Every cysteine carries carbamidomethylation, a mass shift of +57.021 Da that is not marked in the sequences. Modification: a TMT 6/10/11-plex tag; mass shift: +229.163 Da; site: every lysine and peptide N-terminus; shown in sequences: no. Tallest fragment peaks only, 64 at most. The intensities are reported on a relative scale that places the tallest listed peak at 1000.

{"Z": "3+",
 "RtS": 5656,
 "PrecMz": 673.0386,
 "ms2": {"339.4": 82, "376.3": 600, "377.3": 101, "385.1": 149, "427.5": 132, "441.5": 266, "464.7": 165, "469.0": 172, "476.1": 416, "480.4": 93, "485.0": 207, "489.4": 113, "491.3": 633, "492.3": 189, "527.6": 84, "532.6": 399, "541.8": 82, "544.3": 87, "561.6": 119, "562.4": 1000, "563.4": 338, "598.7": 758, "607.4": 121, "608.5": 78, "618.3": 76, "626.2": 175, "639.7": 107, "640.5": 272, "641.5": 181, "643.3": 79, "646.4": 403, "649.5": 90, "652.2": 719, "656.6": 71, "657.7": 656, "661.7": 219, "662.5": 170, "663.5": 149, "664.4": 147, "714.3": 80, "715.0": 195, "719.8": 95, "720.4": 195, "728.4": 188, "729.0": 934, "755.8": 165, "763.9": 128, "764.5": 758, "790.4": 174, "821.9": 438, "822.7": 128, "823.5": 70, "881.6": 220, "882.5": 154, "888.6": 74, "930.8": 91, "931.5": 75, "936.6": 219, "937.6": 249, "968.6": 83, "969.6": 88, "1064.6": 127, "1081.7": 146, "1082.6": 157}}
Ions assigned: 376.3 is y1 +K | 491.3 is y2 +D | 562.4 is y3 +A | 936.6 is y6 +NM(+15.99)L | 469.0 is y6²⁺ | 480.4 is b2 +IH | 881.6 is b5 +QCI | 441.5 is b5²⁺ | 968.6 is b6 +S | 485.0 is b6²⁺ | 1081.7 is b7 +I | 598.7 is b8²⁺ +N | 728.4 is b10²⁺ +M(+15.99)L | 763.9 is b11²⁺ +A | 377.3 is y1 iso1 | 492.3 is y2 iso1 | 563.4 is y3 iso1 | 882.5 is b5 iso1
Possible peptides:
* IHQCISINM(+15.99)LADK - 99%
PTMs: oxidation on M9
Molecular formula: C81[13C]8H151N21[15N]2O25S2
Calculated monoisotopic mass: 2016.0902 Da
Bonds covered: 8 of 12
From protein: Eukaryotic translation initiation factor 3 subunit E (EIF3E, P60228)
Residues: 347-359
Observed mass: 2016.094 Da

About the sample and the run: The sample was obtained from Homo sapiens. Recorded for this sample: run type: fraction series; strain: Jurkat; material: cells; health: T-cell acute lymphoblastic leukemia cell line; time: 4 hours; tmt channels: vehicle (DMSO) x3, ALV1 1 µM, ALV2 1 µM; fraction: 14. Digest: trypsin. Acquisition details: instrument Orbitrap Fusion Lumos, fragmentation CID. MS2 resolution: low (0.5 m/z tolerance).